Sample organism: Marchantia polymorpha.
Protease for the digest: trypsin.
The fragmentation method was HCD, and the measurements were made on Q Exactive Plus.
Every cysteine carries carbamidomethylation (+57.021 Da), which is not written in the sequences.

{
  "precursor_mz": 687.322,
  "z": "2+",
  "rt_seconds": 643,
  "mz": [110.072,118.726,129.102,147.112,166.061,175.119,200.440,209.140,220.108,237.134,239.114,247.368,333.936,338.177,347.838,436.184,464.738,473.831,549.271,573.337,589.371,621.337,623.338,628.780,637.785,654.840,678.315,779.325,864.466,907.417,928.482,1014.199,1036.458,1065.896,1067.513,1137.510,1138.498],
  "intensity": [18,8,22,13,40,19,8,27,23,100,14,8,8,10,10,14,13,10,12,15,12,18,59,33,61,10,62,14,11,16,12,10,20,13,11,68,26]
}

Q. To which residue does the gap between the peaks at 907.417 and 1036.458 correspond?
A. Taking the difference yields 129.041, in agreement with glutamate (E), residue mass 129.043.

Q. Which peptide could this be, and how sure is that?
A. VHTEKDDICEK (confidence 99%)

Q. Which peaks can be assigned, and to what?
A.
ion	m/z
imm H	110.072
y_1-H2O	129.102
y_1	147.112
a_2	209.140
b_2	237.134
int. HT	239.114
b_3	338.177
y_3	436.184
y_4	549.271
y_10-H2O++	628.780
y_10++	637.785
p-H2O++	678.315
y_6	779.325
y_7	907.417
y_8	1036.458
y_9	1137.510

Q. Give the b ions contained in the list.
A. b2 and b3.

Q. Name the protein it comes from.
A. MD-2-related lipid-recognition domain-containing protein (AXG93_3918s1030, A0A176WJL9), residues 86 to 96.

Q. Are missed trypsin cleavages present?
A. 1 left uncut: after K5.

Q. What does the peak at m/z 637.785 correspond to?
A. m/z 637.785 is identified as y_10++, representing the last 10 residues (HTEKDDICEK), charge 2+.